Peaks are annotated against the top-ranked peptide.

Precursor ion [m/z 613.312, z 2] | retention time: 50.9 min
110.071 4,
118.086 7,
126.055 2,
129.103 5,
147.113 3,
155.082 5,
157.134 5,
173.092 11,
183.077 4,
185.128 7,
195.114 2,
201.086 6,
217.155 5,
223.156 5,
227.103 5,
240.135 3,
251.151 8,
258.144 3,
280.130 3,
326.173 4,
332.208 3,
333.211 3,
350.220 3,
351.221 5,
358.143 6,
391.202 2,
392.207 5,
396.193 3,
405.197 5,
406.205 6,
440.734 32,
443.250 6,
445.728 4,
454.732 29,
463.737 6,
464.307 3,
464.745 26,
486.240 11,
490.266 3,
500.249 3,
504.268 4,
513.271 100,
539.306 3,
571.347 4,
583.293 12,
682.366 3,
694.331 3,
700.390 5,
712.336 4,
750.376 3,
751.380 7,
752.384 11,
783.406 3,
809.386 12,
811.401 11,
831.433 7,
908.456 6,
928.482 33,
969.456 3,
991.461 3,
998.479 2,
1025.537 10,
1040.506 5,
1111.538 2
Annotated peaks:
118.086: y1
217.155: y2
443.250: y4
571.347: y5
700.390: y6
831.433: y7
928.482: y8
464.745: y8²⁺
1025.537: y9
513.271: y9²⁺
201.086: b2
504.268: y9-H2O²⁺
183.077: b2-H2O
280.130: b3-H2O
991.461: b9-H2O
173.092: a2
195.114: PP internal
227.103: PE internal
240.135: EK-H2O internal
258.144: EK internal
326.173: PEV internal
358.143: PME internal
486.240: PMEK internal
583.293: PPMEK internal
712.336: PMEKPE internal
Call: EAPPMEKPEVV [99%]
Mods: none; Chemical formula: C54H88N12O18S; Calculated mass: 1224.6060 Da; Taxon: Danio rerio; Specificity: one end was not made by the enzyme; Stretches of unproven order: E1-A2, P8-E9

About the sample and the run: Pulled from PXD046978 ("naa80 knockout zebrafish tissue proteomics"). Taxon: Danio rerio. Recorded for this sample: material: gut; genotype: wild type. Proteins were proteolysed with trypsin. Setup: Orbitrap Exploris 480, HCD.